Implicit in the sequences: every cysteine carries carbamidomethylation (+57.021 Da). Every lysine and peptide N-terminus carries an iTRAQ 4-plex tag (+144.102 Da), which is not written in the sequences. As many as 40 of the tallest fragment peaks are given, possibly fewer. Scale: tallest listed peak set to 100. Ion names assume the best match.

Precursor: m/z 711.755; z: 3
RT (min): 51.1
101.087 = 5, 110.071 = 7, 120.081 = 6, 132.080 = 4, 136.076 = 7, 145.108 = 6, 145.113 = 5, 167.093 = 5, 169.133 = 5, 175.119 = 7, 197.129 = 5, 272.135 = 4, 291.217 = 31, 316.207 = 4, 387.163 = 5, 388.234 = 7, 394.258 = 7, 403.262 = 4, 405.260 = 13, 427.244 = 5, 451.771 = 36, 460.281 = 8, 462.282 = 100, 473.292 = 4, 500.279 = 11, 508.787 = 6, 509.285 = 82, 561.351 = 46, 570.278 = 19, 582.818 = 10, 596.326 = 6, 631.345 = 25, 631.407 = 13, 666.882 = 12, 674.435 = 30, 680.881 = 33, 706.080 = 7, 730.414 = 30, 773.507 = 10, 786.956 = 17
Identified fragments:
mz,ion
120.081,Imm-F
169.133,int(PV-CO)
197.129,int(PV)
272.135,int(DR)
291.217,y1
316.207,b3^2
387.163,int(DRD)
388.234,y2-NH3
394.258,b4^2
405.260,y2
451.771,b5^2
462.282,y3
500.279,b6-H2O^2
509.285,b6^2
561.351,y4
582.818,b7^2
631.345,b8^2
631.407,b3
674.435,y5
680.881,b9^2
706.080,prec-NH3^3
730.414,b10^2
773.507,y6
786.956,b11^2
Putative IDs: {"VKDRDDFPVVLVGNK": "90%"}
Mods: only the fixed ones | Calculated monoisotopic mass: 2132.2319 Da | Cleavages seen: 12 of 14 | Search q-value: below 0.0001

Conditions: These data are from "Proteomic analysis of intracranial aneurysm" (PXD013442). Sample origin: Homo sapiens. The sample: material: brain vessel tissue; groups in itraq mix: control and three intracranial aneurysm subgroups (pooled). Digestion protease: trypsin. Measured on LTQ Orbitrap (HCD).